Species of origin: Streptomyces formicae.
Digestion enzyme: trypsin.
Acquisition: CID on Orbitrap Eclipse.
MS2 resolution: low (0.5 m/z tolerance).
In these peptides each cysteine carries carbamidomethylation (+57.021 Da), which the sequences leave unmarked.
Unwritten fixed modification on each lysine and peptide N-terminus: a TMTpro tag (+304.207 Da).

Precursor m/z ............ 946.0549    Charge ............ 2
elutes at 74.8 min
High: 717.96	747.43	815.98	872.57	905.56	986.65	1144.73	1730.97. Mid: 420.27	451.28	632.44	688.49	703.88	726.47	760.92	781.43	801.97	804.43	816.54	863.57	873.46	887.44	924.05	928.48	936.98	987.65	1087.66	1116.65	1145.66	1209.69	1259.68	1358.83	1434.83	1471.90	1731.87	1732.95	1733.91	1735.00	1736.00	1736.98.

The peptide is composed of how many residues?
Number of residues: 12.

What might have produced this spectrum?
DLVDGTPKPVLE
Certainty: 99%

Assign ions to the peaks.
420.27 b_1; 632.44 b_3; 717.96 b_8^2; 747.43 b_4; 804.43 b_5; 815.98 b_10^2; 863.57 b_11-H2O^2; 872.57 b_11^2 or y_5-NH3; 887.44 b_6-H2O; 905.56 b_6; 936.98 precursor-H2O^2; 986.65 y_6; 987.65 y_6 13C; 1087.66 y_7; 1144.73 y_8; 1145.66 y_8 13C; 1259.68 y_9; 1358.83 y_10; 1434.83 b_8; 1471.90 y_11